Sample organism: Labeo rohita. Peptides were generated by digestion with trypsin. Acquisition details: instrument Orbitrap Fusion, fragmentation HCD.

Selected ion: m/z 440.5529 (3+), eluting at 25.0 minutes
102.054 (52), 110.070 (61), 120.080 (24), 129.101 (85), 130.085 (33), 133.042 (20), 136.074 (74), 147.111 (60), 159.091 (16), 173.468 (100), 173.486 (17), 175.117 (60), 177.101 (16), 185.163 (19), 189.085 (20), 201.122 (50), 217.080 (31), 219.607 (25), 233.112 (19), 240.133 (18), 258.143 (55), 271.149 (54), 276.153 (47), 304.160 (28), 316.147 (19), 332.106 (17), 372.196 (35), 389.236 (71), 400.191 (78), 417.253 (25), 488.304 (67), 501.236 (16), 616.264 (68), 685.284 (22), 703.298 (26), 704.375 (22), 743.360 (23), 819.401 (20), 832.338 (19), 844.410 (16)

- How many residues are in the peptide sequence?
  11 residues.

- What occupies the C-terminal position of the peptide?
  K = lysine.

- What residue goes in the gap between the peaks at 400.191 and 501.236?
  Taking the difference yields 101.045, in agreement with threonine (T), residue mass 101.048.

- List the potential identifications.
  RNETDSEVLEK
Match probability: 0.99
Other contenders: none close

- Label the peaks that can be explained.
  102.054  Imm-E
129.101  y1-H2O
130.085  y1-NH3
147.111  y1
189.085  internal-TD-CO
217.080  internal-TD
258.143  y2-H2O
271.149  b2
276.153  y2
316.147  internal-SEV
332.106  internal-DSE
372.196  a3
389.236  y3
400.191  b3
488.304  y4
501.236  b4
616.264  b5
685.284  b6-H2O
703.298  b6
704.375  y6
819.401  y7
832.338  b7

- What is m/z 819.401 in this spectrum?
  The ion y7 accounts for m/z 819.401: the last 7 residues (DSEVLEK), charge 1+.

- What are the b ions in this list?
  b2, b3, b4, b5, b6 and b7.

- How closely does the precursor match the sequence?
  The mass error is +0.3 ppm, as the calculated m/z is 440.5528.

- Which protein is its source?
  Troponin cardiac muscle isoforms-like protein (ROHU_001063, A0A498P2N6), residues 380 to 390.